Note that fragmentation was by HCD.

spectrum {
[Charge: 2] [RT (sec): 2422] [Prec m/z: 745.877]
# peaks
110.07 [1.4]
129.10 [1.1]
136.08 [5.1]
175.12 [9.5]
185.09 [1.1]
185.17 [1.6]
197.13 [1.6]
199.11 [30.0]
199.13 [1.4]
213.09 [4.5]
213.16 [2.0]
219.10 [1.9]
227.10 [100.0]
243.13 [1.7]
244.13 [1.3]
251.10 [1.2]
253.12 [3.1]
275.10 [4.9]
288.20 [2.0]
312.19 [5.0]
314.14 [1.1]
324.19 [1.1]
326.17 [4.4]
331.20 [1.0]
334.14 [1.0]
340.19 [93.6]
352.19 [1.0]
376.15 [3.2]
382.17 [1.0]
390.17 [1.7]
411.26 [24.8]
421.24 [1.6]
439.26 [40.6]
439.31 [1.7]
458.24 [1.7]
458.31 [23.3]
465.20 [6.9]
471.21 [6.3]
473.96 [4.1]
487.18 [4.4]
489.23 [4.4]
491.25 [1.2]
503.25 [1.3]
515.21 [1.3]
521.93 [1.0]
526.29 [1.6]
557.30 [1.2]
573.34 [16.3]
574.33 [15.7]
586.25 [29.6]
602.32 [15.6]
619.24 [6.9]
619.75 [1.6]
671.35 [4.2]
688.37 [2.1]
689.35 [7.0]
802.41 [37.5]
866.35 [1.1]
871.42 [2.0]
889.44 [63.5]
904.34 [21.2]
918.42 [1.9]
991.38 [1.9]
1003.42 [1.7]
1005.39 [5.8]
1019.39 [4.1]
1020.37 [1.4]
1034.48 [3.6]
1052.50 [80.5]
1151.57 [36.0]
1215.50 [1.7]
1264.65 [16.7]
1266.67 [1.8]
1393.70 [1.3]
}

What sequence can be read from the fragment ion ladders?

In neutral form, the 2+ precursor at m/z 745.877 has a mass of 1489.739 Da.

y-ion ladder, read starting at the C-terminus, from H2O plus a proton (19.018):
y1 175.12: +156.10 = R
y2 288.20: +113.08 = L/I
y4 458.31: +170.11 = a gap (could be A + V, or G + L/I, in either order)
y5 573.34: +115.03 = D
y6 688.37: +115.03 = D
y 802.41: +114.04 = a gap consistent with N, or G + G
y 889.44: +87.03 = S
y 1052.50: +163.06 = Y
y 1151.57: +99.07 = V
y 1264.65: +113.08 = L/I
y 1393.70: +129.05 = E
Delta mass, final y ion to intact peptide (MH+): 97.05 = P

b series, N-terminal end first, starting from the mass of a proton (1.007):
b2 227.10: +226.09 = a gap (could be E + P, in either order)
b3 340.19: +113.09 = L/I
b4 439.26: +99.07 = V
b5 602.32: +163.06 = Y
b6 689.35: +87.03 = S
b 918.42: +229.07 = a gap (could be D + N, in either order)

Partial sequence: PELVYS<gap 114.04>DD<gap 170.11>LR. L stands for leucine or isoleucine, which have the same mass.

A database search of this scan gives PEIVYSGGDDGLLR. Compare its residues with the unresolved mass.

- GG: calculated 114.043, observed 114.04
- GL: calculated 170.106, observed 170.11
Total: 1489.741 Da calculated, 1489.739 Da from the precursor.

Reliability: 0.99
Ions assigned: Y immonium 136.08 | y1+ 175.12 | int. IV-CO 185.17 | a2+ 199.11 | int. IV 213.16 | b2+ 227.10 | int. EI 243.13 | int. YS 251.10 | y2+ 288.20 | a3+ 312.19 | b3+ 340.19 | a4+ 411.26 | b4-H2O+ 421.24 | b4+ 439.26 | y4+ 458.31 | y5+ 573.34 | a5+ 574.33 | b5+ 602.32 | b6-H2O+ 671.35 | y6+ 688.37 | b6+ 689.35 | y8+ 802.41 | y9-H2O+ 871.42 | y9+ 889.44 | b9+ 918.42 | y10+ 1052.50 | y11+ 1151.57 | y12+ 1264.65 | y13+ 1393.70